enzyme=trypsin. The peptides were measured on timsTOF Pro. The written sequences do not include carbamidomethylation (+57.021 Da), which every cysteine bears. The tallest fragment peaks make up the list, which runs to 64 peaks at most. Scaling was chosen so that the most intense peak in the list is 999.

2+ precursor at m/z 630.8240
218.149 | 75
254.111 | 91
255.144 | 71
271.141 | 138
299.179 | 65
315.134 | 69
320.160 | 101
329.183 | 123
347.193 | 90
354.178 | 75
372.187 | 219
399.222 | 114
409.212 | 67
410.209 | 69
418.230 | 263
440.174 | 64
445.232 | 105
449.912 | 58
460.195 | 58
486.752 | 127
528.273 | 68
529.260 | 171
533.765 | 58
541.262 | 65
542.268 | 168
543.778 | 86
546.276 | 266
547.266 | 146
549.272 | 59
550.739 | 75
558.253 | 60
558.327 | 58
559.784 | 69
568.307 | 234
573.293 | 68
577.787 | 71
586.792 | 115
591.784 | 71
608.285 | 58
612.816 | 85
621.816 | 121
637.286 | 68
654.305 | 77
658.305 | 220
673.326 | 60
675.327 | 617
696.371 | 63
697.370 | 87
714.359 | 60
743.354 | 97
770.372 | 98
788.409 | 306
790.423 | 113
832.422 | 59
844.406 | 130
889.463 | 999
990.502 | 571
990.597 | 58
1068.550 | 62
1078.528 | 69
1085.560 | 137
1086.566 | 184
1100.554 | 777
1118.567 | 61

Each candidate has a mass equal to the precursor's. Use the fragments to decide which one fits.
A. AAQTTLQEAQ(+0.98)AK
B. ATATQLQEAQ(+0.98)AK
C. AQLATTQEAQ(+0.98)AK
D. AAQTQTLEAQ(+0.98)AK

A
Counting the matched b and y ions gives 13 for A, 6 for B, 5 for C and 11 for D.

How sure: near certain
Peak labels: 889.463 y8, 1100.554 y10-18, 675.327 y6, 990.502 y9, 788.409 y7, 418.230 y4, 568.307 b6-18, 658.305 y6-17, 372.187 b4, 529.260 y5-18, 547.266 y5, 271.141 b3, 486.752 y9-18^2, 329.183 y3-18, 621.816 parent-18^2, 586.792 y11-17^2, 445.232 y8^2, 254.111 b3-17, 347.193 y3, 218.149 y2, 354.178 b4-18, 559.784 y10^2, 696.371 b7-18, 1118.567 y10